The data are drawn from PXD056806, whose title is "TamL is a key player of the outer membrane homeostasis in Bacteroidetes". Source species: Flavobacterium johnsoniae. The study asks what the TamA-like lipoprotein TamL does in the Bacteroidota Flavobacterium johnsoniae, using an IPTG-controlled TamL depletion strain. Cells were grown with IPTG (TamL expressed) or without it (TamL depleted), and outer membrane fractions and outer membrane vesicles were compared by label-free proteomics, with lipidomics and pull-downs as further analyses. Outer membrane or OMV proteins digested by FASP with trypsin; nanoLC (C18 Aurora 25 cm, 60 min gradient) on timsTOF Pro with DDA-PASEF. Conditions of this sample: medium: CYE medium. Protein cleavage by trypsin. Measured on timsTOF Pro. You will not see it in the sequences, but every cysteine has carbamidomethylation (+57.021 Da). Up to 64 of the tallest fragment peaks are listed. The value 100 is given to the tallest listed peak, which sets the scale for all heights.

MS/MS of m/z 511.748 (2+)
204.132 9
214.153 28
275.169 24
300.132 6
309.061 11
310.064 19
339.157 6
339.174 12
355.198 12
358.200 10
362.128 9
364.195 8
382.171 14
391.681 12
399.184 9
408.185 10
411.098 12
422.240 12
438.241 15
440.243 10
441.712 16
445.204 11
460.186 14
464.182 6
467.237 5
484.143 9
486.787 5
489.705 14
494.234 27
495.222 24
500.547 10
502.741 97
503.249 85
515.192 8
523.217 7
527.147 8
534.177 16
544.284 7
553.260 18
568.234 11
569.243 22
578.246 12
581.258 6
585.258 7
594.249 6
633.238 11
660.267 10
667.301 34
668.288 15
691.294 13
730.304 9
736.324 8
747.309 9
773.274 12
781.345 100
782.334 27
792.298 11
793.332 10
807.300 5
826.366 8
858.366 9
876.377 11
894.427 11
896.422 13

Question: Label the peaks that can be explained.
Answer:
y2	204.132
a2	214.153
y3	275.169
y7-H2O 2+	382.171
y4	438.241
p-H2O 2+	502.741
y5	553.260
b5-NH3	568.234
b5	585.258
y6	667.301
b6-H2O	730.304
y7	781.345
b8-H2O	858.366
b8	876.377
y8	894.427

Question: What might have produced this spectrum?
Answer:
  QINNDYAGK: 0.99

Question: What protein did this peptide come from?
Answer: Protease-4 (SAMN05444388_101194, A0A1M5G010), residues 52 to 60; it is shared, with other genes numbering 1.

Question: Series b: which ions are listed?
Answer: b5 and b8.

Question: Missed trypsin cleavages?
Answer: No, none.